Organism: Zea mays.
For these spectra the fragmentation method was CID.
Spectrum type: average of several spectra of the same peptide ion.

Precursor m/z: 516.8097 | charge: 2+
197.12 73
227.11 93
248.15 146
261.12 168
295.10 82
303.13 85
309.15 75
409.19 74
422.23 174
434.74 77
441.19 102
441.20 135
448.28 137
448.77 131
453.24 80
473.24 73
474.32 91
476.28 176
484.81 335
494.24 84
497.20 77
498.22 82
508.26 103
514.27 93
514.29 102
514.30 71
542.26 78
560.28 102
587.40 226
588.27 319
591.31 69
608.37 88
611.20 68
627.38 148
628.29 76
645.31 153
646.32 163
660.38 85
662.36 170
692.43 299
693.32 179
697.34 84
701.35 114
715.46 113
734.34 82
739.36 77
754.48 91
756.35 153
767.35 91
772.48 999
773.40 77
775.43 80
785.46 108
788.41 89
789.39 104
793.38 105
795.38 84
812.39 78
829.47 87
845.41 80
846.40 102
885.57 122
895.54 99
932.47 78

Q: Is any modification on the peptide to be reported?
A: Yes, list oxidation on M1.

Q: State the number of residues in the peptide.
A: 9 residues in total.

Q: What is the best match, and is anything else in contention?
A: M[Oxidation]LGQILITK
Est. probability: 0.99

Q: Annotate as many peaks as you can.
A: 772.48 is y7; 484.81 is precursor-CH4SO^2+; 587.40 is y5; 261.12 is b2; 248.15 is y2; 885.57 is y8; 715.46 is y6; 785.46 is b7; 474.32 is y4; 754.48 is y7-H2O; 608.37 is b6-CH4SO; 542.26 is b5-NH3; 197.12 is b2-CH4SO